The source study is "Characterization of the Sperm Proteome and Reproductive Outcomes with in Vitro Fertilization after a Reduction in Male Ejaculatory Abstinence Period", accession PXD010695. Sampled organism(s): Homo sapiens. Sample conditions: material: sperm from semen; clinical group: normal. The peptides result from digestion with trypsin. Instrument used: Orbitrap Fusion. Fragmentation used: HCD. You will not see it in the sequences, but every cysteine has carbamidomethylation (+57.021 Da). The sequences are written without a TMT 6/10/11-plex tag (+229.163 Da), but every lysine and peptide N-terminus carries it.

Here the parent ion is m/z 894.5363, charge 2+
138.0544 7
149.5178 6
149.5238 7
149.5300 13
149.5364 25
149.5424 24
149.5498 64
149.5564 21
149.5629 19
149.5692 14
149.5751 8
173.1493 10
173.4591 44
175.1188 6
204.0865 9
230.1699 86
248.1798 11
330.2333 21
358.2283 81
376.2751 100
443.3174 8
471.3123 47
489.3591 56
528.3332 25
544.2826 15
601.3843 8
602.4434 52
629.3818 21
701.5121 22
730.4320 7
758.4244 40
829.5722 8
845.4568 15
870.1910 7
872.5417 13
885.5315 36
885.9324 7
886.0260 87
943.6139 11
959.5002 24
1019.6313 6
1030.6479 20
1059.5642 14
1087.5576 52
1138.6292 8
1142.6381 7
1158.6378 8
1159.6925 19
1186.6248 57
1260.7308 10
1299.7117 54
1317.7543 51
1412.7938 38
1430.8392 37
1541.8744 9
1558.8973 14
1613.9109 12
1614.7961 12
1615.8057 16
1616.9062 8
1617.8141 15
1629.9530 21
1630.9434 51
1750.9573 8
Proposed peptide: QLGTESNQVLIK
Confidence in the match: firm
Molecular formula: C73[13C]8H140N18[15N]2O24 | Monoisotopic mass: 1787.0558 Da | Matched intensity: 68% | Bonds covered: 11 of 11 | Protein: F-box/WD repeat-containing protein 9 (FBXW9, Q5XUX1) | Protein positions: 204-215 | Organism: Homo sapiens | Neutral mass: 1787.058 Da
Fragment annotation: 376.28 y(1) | 489.36 y(2) | 602.44 y(3) | 701.51 y(4) | 829.57 y(5) | 943.61 y(6) | 1030.65 y(7) | 1159.69 y(8) | 1260.73 y(9) | 1317.75 y(10) | 1430.84 y(11) | 358.23 b(1) | 471.31 b(2) | 528.33 b(3) | 629.38 b(4) | 758.42 b(5) | 845.46 b(6) | 959.50 b(7) | 1087.56 b(8) | 1186.62 b(9) | 1299.71 b(10) | 1412.79 b(11) | 330.23 a(1) | 443.32 a(2) | 601.38 a(4) | 730.43 a(5) | 1059.56 a(8) | 1158.64 a(9) | 885.53 p-H2O++ | 886.03 p-NH3++ | 230.17 cleaved tag